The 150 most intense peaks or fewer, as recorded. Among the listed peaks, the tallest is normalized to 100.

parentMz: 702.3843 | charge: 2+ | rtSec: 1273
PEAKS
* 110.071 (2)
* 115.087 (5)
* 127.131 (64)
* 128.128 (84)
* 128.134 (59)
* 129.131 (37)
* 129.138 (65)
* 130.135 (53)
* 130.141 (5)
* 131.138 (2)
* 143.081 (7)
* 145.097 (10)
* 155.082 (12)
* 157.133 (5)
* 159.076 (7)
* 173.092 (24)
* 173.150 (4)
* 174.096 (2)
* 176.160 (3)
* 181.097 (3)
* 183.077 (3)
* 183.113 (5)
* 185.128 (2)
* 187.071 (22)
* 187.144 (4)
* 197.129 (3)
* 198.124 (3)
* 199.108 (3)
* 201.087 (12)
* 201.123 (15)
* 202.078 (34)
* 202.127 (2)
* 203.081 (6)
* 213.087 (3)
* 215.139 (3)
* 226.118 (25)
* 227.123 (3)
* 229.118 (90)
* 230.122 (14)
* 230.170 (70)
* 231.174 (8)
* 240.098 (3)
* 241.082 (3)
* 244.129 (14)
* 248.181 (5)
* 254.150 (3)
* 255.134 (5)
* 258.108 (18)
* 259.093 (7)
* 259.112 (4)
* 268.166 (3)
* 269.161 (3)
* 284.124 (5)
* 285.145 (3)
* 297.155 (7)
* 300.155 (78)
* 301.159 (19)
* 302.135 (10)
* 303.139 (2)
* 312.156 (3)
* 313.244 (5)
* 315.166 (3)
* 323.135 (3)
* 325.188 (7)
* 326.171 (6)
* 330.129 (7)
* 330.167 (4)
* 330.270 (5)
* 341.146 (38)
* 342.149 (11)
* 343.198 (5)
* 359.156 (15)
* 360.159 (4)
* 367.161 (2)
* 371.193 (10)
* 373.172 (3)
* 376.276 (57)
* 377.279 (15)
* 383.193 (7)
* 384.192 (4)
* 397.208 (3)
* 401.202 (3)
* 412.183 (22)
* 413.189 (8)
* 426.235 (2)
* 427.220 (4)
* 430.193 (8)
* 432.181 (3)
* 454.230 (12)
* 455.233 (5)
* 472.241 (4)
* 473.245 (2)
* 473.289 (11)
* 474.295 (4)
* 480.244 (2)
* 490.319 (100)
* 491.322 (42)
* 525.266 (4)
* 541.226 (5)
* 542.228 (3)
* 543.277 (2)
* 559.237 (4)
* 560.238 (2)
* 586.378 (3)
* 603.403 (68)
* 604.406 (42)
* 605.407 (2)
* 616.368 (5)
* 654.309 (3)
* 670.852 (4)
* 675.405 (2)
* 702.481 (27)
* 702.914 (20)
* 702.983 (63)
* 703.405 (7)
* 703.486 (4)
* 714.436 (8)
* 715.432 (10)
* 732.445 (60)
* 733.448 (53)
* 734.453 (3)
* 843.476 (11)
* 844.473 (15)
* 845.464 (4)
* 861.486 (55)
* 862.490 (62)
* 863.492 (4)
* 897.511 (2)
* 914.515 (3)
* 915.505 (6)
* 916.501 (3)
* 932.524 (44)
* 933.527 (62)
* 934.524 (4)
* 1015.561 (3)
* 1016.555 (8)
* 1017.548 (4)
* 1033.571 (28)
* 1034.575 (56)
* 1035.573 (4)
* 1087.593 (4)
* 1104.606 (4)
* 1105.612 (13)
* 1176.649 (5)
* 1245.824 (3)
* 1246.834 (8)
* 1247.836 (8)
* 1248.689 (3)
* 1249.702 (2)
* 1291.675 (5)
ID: IDAATAEELNK[+229.1629]
Assignment confidence: very high
Explained intensity: 69%
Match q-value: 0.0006
Residues the ladder does not order: I1-D2
Annotated peaks: 376.276 is y1, 490.319 is y2, 603.403 is y3, 732.445 is y4, 861.486 is y5, 932.524 is y6, 1033.571 is y7, 1104.606 is y8, 229.118 is b2, 300.155 is b3, 371.193 is b4, 472.241 is b5, 543.277 is b6, 473.289 is y2-NH3, 586.378 is y3-NH3, 714.436 is y4-H2O, 843.476 is y5-H2O, 914.515 is y6-H2O, 915.505 is y6-NH3, 1015.561 is y7-H2O, 454.230 is b5-H2O, 525.266 is b6-H2O, 654.309 is b7-H2O, 201.123 is a2, 343.198 is a4, 115.087 is internal AA-CO, 143.081 is internal AA, 145.097 is internal AT-CO, 155.082 is internal AT-H2O, 159.076 is internal DA-CO, 173.092 is internal AT, 183.077 is internal AE-H2O, 187.071 is internal DA, 201.087 is internal AE, 226.118 is internal AAT-H2O, 241.082 is internal EE-H2O, 244.129 is internal AAT, 258.108 is internal DAA, 259.093 is internal EE, 284.124 is internal TAE-H2O, 302.135 is internal TAE, 315.166 is internal AATA, 330.129 is internal AEE, 359.156 is internal DAAT, 373.172 is internal ATAE, 230.170 is whole tag, 127.131 is reporter ion, 128.128 is reporter ion, 128.134 is reporter ion, 129.131 is reporter ion, 129.138 is reporter ion, 130.135 is reporter ion, 130.141 is reporter ion, 131.138 is reporter ion, 174.096 is internal AT M+1, 202.127 is a2 M+1, 227.123 is internal AAT-H2O M+1, 230.122 is b2 M+1, 231.174 is whole tag M+1, 259.112 is internal DAA M+1, 301.159 is b3 M+1, 303.139 is internal TAE M+1, 360.159 is internal DAAT M+1, 377.279 is y1 M+1, 455.233 is b5-H2O M+1, 473.245 is b5 M+1, 474.295 is y2-NH3 M+1, 491.322 is y2 M+1, 604.406 is y3 M+1, 605.407 is y3 M+2, 733.448 is y4 M+1, 734.453 is y4 M+2, 916.501 is y6-NH3 M+1

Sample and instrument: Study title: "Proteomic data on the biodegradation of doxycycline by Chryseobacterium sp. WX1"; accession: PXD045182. This sample is of Chryseobacterium sp. P567 origin. The sample: strain: WX1; material: cells; time: 24 h; medium: doxycycline degradation medium. Digestion was done with trypsin. Peptides were fragmented with HCD and the spectra were recorded on Orbitrap Exploris 480.